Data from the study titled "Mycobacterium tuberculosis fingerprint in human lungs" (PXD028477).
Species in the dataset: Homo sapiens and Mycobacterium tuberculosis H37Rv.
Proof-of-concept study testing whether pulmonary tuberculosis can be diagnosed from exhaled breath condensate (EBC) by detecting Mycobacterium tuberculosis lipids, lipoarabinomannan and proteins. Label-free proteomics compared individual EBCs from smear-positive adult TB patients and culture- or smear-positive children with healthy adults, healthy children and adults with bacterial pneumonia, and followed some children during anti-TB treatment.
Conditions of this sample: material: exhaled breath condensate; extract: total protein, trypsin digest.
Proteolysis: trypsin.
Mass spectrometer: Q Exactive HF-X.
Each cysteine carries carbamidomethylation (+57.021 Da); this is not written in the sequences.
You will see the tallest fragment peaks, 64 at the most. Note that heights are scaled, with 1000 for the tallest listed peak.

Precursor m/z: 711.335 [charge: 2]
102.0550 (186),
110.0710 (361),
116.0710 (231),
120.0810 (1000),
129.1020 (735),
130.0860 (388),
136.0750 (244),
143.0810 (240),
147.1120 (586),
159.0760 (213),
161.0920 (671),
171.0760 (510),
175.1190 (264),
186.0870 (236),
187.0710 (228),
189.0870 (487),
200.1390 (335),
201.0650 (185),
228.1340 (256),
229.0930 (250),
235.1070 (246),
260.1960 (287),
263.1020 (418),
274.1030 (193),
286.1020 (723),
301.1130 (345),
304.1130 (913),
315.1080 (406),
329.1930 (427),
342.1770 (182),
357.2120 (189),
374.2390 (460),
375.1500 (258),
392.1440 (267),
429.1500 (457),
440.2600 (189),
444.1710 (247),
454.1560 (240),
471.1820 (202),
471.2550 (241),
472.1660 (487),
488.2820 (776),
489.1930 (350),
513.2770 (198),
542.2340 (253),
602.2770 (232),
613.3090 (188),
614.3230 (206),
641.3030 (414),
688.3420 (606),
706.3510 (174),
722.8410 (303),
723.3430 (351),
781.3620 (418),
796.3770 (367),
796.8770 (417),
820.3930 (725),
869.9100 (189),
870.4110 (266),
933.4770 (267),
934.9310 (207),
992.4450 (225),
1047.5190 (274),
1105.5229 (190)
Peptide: TSDANINW[Dioxidation]NNLK
How sure: 90%
Other candidates: none
Formula: C59H92N18O23
Monoisotopic mass: 1420.6583 Da
Cleavages seen: 10 of 11
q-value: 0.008
Protein: Serotransferrin (TF, Q29443)
Organism: Bos taurus
Order not fixed by the main ion series: T1-S2
Peaks accounted for: 147.1120 is y1, 260.1960 is y2, 374.2390 is y3, 488.2820 is y4, 706.3510 is y5, 820.3930 is y6, 933.4770 is y7, 1047.5190 is y8, 189.0870 is b2, 304.1130 is b3, 375.1500 is b4, 489.1930 is b5, 602.2770 is b6, 129.1020 is y1-H2O, 130.0860 is y1-NH3, 357.2120 is y3-NH3, 471.2550 is y4-NH3, 171.0760 is b2-H2O, 286.1020 is b3-H2O, 471.1820 is b5-H2O, 472.1660 is b5-NH3, 161.0920 is a2, 159.0760 is internal-DA-CO, 186.0870 is internal-AN, 187.0710 is internal-DA, 200.1390 is internal-NI-CO, 228.1340 is internal-NI, 229.0930 is internal-NN, 274.1030 is internal-SDA, 301.1130 is internal-DAN, 342.1770 is internal-NIN